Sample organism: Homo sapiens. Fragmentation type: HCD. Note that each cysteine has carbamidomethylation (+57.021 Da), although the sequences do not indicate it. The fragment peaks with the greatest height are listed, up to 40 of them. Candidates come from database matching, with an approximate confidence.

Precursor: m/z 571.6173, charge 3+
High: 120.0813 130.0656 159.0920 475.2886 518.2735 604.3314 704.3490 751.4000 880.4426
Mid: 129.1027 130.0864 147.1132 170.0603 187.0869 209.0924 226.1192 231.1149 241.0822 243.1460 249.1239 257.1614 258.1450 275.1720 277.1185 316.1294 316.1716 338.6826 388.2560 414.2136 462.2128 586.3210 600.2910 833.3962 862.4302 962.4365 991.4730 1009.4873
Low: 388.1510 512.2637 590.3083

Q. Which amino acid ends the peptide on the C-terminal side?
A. K, lysine.

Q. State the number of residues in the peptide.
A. It has 14 residues.

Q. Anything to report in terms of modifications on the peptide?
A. Yes. Modification entry: carbamylation on the N-terminus.

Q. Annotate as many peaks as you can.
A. 120.0813 [imm(F)]; 129.1027 [y1-H2O]; 130.0864 [y1-NH3]; 147.1132 [y1]; 159.0920 [imm(W)]; 226.1192 [b2-NH3]; 243.1460 [b2]; 249.1239 [internal EF-CO]; 257.1614 [y2-H2O]; 258.1450 [y2-NH3]; 275.1720 [y2]; 277.1185 [internal EF]; 316.1294 [internal WE]; 388.2560 [y3]; 462.2128 [internal AGFW]; 475.2886 [y4]; 518.2735 [b5]; 586.3210 [y5-H2O]; 604.3314 [y5]; 704.3490 [b6]; 751.4000 [y6]; 833.3962 [b7]; 862.4302 [y7-H2O]; 880.4426 [y7]; 962.4365 [b8]; 991.4730 [y8-H2O]; 1009.4873 [y8]

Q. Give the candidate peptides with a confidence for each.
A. [+43.0058]-AKAGFWEEFESLQK [secure, 99%]